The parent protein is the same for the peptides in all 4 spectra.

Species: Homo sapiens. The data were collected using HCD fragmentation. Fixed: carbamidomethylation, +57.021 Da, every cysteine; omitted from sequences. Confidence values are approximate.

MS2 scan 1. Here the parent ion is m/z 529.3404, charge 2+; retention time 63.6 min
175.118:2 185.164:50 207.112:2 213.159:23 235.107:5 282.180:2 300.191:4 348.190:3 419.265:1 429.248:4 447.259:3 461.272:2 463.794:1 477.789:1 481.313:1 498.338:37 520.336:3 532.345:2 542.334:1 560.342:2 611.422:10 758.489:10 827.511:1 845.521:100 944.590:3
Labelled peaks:
175.118 y1
498.338 y4
611.422 y5
758.489 y6
845.521 y7
944.590 y8
213.159 b2
300.191 b3
447.259 b4
560.342 b5
481.313 y4-NH3
827.511 y7-H2O
463.794 y8-H2O 2+
282.180 b3-H2O
429.248 b4-H2O
542.334 b5-H2O
185.164 a2
419.265 a4
532.345 a5
520.336 prec-H2O 2+
207.112 SF-CO internal
235.107 SF internal
348.190 SFI internal
Leading candidate: LVSFIPLLR
Probability correct: 0.99
Lower-ranked matches: -

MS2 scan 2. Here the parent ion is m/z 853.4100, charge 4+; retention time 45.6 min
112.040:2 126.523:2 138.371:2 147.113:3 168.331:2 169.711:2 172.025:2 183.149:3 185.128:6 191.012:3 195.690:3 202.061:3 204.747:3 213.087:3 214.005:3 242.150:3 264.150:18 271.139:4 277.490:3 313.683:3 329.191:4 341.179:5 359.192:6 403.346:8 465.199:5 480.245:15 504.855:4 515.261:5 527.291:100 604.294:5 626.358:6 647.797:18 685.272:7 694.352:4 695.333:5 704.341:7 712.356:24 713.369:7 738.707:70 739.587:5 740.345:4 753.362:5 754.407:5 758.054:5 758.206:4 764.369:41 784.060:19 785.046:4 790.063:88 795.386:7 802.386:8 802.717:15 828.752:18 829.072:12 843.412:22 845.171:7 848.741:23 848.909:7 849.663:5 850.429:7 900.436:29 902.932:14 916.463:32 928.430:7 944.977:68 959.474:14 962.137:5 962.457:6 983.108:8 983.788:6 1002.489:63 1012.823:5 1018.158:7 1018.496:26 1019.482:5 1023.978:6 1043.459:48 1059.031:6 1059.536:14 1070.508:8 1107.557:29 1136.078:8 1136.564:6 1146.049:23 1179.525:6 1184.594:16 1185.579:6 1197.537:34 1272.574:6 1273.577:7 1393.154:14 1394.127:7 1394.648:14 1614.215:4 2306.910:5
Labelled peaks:
329.191 y3
264.150 y5 2+
626.358 y6
313.683 y6 2+
754.407 y7
916.463 y17 2+
944.977 y18 2+
1002.489 y19 2+
1059.031 y20 2+
1107.557 y21 2+
738.707 y21 3+
1136.078 y22 2+
1184.594 y23 2+
790.063 y23 3+
900.436 y26 3+
962.137 y28 3+
1018.158 y30 3+
185.128 b2
359.192 b4
712.356 b8
928.430 b10
1043.459 b11
1197.537 b13
1272.574 b26 2+
1393.154 b28 2+
341.179 b4-H2O
694.352 b8-H2O
695.333 b8-NH3
795.386 b9-H2O
1179.525 b13-H2O
848.909 prec-H2O 4+
213.087 DP internal
242.150 LQ internal
480.245 PGPLD internal
1059.536 y20 2+ iso1
Leading candidate: IASSPAGQTDDPGPLDGPDLQASHSELQVPTPGR
Probability correct: 0.90
Lower-ranked matches: -

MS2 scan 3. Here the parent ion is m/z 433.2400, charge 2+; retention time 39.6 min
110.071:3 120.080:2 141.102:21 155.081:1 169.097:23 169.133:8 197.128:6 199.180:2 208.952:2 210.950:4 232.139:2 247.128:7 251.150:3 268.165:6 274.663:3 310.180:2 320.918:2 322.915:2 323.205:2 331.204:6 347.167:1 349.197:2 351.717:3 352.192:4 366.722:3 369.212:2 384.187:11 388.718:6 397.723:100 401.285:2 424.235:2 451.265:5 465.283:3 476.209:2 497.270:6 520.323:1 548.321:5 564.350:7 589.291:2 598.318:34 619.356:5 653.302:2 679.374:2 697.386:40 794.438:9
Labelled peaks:
247.128 y2
384.187 y3
497.270 y4
598.318 y5
697.386 y6
349.197 y6 2+
794.438 y7
397.723 y7 2+
169.097 b2
268.165 b3
369.212 b4
619.356 b6
310.180 b6 2+
366.722 b7 2+
679.374 y6-H2O
388.718 y7-H2O 2+
141.102 a2
424.235 prec-H2O 2+
169.133 PV-CO internal
197.128 PV internal
251.150 LH internal
451.265 VTLH internal
465.283 TLHL internal
548.321 PVTLH internal
110.071 imm(H)
Leading candidate: APVTLHLD
Probability correct: 0.99
Lower-ranked matches: -

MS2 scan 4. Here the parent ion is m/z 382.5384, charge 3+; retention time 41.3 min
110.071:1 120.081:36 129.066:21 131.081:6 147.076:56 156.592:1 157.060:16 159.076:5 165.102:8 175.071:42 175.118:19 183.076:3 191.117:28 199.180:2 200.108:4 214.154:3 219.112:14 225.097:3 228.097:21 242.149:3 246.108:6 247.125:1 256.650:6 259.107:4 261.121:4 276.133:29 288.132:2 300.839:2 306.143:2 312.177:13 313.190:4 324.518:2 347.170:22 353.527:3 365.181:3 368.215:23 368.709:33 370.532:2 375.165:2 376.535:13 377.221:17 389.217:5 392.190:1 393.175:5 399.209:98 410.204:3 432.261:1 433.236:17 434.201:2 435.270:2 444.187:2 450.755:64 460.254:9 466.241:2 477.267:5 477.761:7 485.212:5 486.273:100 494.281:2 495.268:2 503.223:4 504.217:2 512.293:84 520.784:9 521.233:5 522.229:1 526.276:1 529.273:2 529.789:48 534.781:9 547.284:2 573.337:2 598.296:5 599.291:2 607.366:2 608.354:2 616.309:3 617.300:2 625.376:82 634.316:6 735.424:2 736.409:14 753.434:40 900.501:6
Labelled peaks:
175.118 y1
312.177 y2
156.592 y2 2+
399.209 y3
200.108 y3 2+
512.293 y4
256.650 y4 2+
625.376 y5
313.190 y5 2+
753.434 y6
377.221 y6 2+
900.501 y7
450.755 y7 2+
300.839 y7 3+
486.273 y8 2+
324.518 y8 3+
529.789 y9 2+
353.527 y9 3+
175.071 b2
246.108 b3
393.175 b4
521.233 b5
634.316 b6
494.281 y4-H2O
495.268 y4-NH3
607.366 y5-H2O
608.354 y5-NH3
735.424 y6-H2O
736.409 y6-NH3
368.215 y6-H2O 2+
368.709 y6-NH3 2+
477.267 y8-H2O 2+
477.761 y8-NH3 2+
520.784 y9-H2O 2+
157.060 b2-H2O
228.097 b3-H2O
375.165 b4-H2O
503.223 b5-H2O
616.309 b6-H2O
147.076 a2
365.181 a4
376.535 prec-H2O 3+
131.081 SA-CO internal
159.076 SA internal
191.117 AF-CO internal
214.154 QL-CO internal
219.112 AF internal
225.097 SH internal
242.149 QL internal
276.133 FQ internal
288.132 SAF-H2O internal
306.143 SAF internal
347.170 AFQ internal
389.217 FQL internal
434.201 SAFQ internal
460.254 AFQL internal
110.071 imm(H)
120.081 imm(F)
Leading candidate: SSAFQLLSHR
Probability correct: 0.99
Lower-ranked matches: -

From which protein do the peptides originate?
Protein VAC14 homolog (VAC14, Q08AM6).

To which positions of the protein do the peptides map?
LVSFIPLLR (173-181), APVTLHLD (391-398), IASSPAGQTDDPGPLDGPDLQASHSELQVPTPGR (469-502), SSAFQLLSHR (707-716).

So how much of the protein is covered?
That is 61 of 782 residues, so 8%.